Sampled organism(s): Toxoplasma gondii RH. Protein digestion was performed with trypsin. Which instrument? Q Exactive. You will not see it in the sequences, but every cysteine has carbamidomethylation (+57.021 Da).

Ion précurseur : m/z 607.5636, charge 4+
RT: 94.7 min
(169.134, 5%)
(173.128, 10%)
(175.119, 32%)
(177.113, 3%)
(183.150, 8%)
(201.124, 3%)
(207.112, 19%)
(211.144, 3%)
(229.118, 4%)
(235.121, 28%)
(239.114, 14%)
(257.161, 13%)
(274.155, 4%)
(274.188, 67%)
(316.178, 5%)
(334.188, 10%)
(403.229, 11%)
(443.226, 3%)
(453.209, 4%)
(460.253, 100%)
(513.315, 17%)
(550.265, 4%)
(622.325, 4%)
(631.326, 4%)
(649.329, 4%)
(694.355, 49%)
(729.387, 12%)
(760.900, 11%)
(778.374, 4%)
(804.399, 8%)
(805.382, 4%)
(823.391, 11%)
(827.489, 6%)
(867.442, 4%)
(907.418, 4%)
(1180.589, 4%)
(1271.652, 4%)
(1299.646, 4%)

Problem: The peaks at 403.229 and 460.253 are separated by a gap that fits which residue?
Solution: Gap: 57.024 | Match: glycine (G) | Residue mass: 57.021

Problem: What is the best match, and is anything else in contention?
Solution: VPHTVDEEALRPIFESFGEVR
Est. probability: 99%

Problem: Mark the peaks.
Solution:
460.253	y4
274.188	y2
694.355	y6
175.119	y1
235.121	internal PH
239.114	internal HT
257.161	y2-NH3
729.387	b13++
823.391	y7
403.229	y3
760.900	y13++
334.188	b3
173.128	internal TV-CO
183.150	internal PI-CO
316.178	b3-H2O
169.134	a2
805.382	y7-H2O
453.209	internal HTVD
778.374	b7
907.418	b8
1180.589	y10
649.329	b6
867.442	b15++
550.265	internal PHTVD
229.118	internal EV
631.326	b6-H2O
443.226	y4-NH3
201.124	internal TV
211.144	internal PI

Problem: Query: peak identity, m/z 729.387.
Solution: m/z 729.387 is b13++: the first 13 residues (VPHTVDEEALRPI), charge 2+.

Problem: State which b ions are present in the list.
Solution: b3, b6, b7, b8, b13 and b15.

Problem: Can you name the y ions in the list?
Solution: y1, y2, y3, y4, y6, y7, y10 and y13.